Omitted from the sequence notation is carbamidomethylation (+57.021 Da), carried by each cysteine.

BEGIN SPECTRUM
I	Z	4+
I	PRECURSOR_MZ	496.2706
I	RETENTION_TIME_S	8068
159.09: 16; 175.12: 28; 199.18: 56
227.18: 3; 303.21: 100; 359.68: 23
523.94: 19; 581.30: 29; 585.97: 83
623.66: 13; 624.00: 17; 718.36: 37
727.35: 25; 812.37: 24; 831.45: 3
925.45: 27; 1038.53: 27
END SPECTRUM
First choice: LLWARPDGEILHYDKR
Match confidence: confident
PTMs: none
Formula: C91H140N26O24
Theoretical neutral mass: 1981.0534 Da
Precursor mass error: -0.0 ppm
Explained intensity: 86%
Taxon: Pseudomonas putida
Precursor neutral mass: 1981.053 Da
What each peak is: y1 (175.12), y2 (303.21), y4 (581.30), y5 (718.36), y5++ (359.68), y6 (831.45), y13+++ (523.94), y14+++ (585.97), y15+++ (623.66), b2 (227.18), b9 (1038.53), a2 (199.18), immonium W (159.09), y15+++ isotope (624.00)

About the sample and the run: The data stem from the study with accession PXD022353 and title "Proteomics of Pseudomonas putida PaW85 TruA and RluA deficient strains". This one is from Pseudomonas putida KT2440. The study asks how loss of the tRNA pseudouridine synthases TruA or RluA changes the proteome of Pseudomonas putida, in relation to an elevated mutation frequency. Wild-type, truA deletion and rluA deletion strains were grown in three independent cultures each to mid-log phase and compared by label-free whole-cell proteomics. Sample conditions: strain: PaW85 (KT2440 isogenic); material: whole cells; genotype: rluA deletion; medium: M9 glucose + casamino acids; time: mid-log phase. Cleaved with trypsin. Source instrument: LTQ Orbitrap XL.